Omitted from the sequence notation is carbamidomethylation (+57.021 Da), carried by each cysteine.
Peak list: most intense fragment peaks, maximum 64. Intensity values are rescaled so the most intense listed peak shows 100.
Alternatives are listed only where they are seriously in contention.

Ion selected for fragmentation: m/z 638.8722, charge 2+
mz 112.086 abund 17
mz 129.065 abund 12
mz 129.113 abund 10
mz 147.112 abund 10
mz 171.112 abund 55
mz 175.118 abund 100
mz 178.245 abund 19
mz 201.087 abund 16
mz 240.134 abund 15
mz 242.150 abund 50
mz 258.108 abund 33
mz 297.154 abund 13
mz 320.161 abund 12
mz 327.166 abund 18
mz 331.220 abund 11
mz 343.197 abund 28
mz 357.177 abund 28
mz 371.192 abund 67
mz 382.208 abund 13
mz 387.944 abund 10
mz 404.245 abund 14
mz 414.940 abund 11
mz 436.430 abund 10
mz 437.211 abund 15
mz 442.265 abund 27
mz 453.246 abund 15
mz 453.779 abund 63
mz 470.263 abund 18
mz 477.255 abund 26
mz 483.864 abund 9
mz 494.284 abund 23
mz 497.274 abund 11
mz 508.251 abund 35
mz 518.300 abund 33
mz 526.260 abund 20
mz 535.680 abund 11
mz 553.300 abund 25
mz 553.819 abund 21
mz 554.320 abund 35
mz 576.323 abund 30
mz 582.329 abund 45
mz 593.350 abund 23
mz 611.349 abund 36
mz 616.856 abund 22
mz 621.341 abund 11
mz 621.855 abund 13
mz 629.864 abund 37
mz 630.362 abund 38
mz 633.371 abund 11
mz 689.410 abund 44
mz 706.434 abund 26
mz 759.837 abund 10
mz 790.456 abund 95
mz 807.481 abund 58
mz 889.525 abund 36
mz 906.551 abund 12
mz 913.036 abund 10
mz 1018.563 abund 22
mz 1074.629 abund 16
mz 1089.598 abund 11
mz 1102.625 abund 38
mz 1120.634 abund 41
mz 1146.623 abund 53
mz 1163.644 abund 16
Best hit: LGAEVTLVYRR (confidence 0.99)
Modifications: none | Elemental formula: C57H97N17O16 | Calculated mass: 1275.7299 Da | Precursor error: -0.1 ppm | Share of listed intensity explained: 75% | Bonds covered: 10 of 10 | Order taken from the database: none
Peak annotations: 112.09 = imm. R-NH3; 129.07 = internal GA; 129.11 = imm. R; 171.11 = b2; 175.12 = y1; 201.09 = internal AE; 242.15 = b3; 258.11 = internal GAE; 331.22 = y2; 343.20 = a4; 357.18 = internal GAEV; 371.19 = b4; 404.25 = y6++; 442.27 = a5; 453.78 = y7++; 470.26 = b5; 477.26 = y3-NH3; 494.28 = y3; 518.30 = y8++; 553.30 = b6-H2O; 553.82 = y9++; 576.32 = y4-NH3; 582.33 = y10++; 593.35 = y4; 629.86 = parent-H2O++; 630.36 = parent-NH3++; 689.41 = y5-NH3; 706.43 = y5; 790.46 = y6-NH3; 807.48 = y6; 889.53 = y7-NH3; 906.55 = y7; 1018.56 = y8-NH3; 1074.63 = a10; 1089.60 = y9-NH3; 1102.63 = b10; 1146.62 = y10-NH3; 1163.64 = y10

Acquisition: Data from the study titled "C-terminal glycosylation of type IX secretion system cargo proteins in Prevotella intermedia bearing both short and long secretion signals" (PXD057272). The biological source of the sample is Prevotella intermedia ATCC 25611 = DSM 20706. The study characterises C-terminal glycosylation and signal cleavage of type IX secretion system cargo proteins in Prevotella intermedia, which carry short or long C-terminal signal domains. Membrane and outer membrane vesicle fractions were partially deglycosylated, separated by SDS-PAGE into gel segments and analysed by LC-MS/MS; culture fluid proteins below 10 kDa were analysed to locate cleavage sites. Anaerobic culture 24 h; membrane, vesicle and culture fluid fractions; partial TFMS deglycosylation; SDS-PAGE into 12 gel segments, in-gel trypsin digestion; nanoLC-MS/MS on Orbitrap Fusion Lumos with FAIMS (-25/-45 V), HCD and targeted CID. The sample: strain: ATCC 25611; medium: brain-heart infusion and tryptic soy broth with hemin, vitamin K and cysteine; time: 24 h growth. The digesting enzyme was trypsin. Run on Orbitrap Fusion Lumos.